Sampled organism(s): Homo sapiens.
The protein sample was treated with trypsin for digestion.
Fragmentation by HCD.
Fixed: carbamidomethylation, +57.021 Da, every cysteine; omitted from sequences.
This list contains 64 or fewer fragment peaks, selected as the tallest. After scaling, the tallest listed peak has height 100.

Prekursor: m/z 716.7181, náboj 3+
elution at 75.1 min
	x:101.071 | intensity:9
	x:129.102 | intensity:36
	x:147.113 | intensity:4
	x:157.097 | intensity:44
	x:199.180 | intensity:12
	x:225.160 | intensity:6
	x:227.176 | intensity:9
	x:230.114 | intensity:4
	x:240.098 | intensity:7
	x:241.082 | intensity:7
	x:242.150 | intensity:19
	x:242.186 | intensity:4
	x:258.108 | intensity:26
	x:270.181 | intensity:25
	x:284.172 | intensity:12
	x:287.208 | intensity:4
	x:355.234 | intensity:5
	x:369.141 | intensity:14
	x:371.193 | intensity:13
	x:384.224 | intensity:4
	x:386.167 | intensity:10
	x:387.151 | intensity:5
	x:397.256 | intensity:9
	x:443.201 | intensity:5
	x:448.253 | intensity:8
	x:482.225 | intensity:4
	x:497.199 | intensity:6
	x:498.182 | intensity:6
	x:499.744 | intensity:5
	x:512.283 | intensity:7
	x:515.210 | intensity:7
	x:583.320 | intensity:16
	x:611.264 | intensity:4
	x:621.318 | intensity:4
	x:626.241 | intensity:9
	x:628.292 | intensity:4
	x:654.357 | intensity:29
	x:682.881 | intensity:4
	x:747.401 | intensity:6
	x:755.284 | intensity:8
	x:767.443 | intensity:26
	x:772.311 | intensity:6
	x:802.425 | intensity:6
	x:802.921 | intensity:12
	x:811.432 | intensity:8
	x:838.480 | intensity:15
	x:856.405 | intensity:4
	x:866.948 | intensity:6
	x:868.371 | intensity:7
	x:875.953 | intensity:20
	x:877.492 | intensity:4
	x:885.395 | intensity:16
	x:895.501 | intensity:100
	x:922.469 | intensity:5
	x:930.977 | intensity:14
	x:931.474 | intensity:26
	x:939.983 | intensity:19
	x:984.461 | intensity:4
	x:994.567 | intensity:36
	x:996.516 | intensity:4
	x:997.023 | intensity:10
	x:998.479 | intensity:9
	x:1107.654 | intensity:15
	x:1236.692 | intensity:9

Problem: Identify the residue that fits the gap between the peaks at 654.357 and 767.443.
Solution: The interval measures 113.086 and matches leucine or isoleucine (L/I), residue mass 113.084.

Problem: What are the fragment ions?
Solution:
147.113,y1 +K
284.172,y2 +H
397.256,y3 +L
512.283,y4 +D
583.320,y5 +A
654.357,y6 +A
767.443,y7 +L
384.224,y7++
838.480,y8 +A
895.501,y9 +G
448.253,y9++
994.567,y10 +V
1107.654,y11 +L
1236.692,y12 +E
682.881,y13++ +Q
747.401,y14++ +E
811.432,y15++ +Q
875.953,y16++ +E
939.983,y17++ +Q
996.516,y18++ +I
157.097,b1 +[+43.0058]-L
270.181,b2 +I
877.492,y9-H2O
802.425,y15-H2O++
802.921,y15-NH3++
866.948,y16-H2O++
930.977,y17-H2O++
931.474,y17-NH3++
129.102,a1
242.186,a2
230.114,internal QE-CO
240.098,internal QE-H2O
242.150,internal IQ
258.108,internal QE
369.141,internal EQE-H2O
371.193,internal IQE
386.167,internal QEQ
387.151,internal EQE
515.210,internal QEQE
101.071,imm Q

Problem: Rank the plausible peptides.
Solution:
  [+43.0058]-LIQEQEQELVGALAADLHK, probability 99%

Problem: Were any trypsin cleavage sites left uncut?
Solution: None were missed.